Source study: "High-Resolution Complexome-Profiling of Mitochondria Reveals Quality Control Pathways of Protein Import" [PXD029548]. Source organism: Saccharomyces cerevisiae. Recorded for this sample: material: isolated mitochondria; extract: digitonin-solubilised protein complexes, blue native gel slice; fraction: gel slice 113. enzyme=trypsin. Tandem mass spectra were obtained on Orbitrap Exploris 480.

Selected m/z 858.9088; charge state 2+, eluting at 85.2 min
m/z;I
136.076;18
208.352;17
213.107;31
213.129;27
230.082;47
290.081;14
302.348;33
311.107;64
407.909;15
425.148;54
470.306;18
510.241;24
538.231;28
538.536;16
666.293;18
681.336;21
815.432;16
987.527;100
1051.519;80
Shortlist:
* YM(+15.99)NLQPFGTDVM(+15.99)LR (0.90)
Theoretical neutral mass: 1715.8011 Da; Bonds covered: 4 of 13; Source protein: LETM1 domain-containing protein YLH47, mitochondrial (YLH47, Q06493); Protein positions: 258-271; Protein's organism: Saccharomyces cerevisiae; Stretches of unproven order: Y1-M2, P6-R14
Peak labels:
- 136.08: immonium Y
- 311.11: b_2
- 425.15: b_3
- 470.31: y_4-CH4SO
- 538.23: b_4
- 666.29: b_5
- 987.53: y_9-CH4SO
- 1051.52: y_9